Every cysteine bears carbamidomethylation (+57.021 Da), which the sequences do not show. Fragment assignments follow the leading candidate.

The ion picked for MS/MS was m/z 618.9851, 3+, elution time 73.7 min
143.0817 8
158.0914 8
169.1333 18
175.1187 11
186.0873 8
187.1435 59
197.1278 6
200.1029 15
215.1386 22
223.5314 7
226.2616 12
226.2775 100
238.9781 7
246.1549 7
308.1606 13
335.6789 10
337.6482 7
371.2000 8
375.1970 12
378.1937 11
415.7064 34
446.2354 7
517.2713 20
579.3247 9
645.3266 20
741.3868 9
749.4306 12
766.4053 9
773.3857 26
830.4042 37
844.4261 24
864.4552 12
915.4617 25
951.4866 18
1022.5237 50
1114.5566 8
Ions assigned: y7 = 773.3857, y9 = 915.4617, y8 = 844.4261, y5 = 517.2713, y6 = 645.3266, y3 = 375.1970, y7-H2O++ = 378.1937, y1 = 175.1187, b8 = 741.3868, b2 = 186.0873, a2 = 158.0914, y11 = 1114.5566, y4 = 446.2354, y2 = 246.1549
Possible sequences:
#1 NAQTALAAAQAAQQAAEAR (confidence 0.99)
Formula: C75H127N27O28 | Mass error: -0.5 ppm | Share of listed intensity explained: 29% | Bonds covered: 11 of 18 | Precursor neutral mass: 1853.933 Da

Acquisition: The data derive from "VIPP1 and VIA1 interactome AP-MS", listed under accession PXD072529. Species in the dataset: Synechocystis sp. PCC 6803 and Chlamydomonas reinhardtii. Protein digestion was performed with trypsin. MS/MS fragmentation: HCD.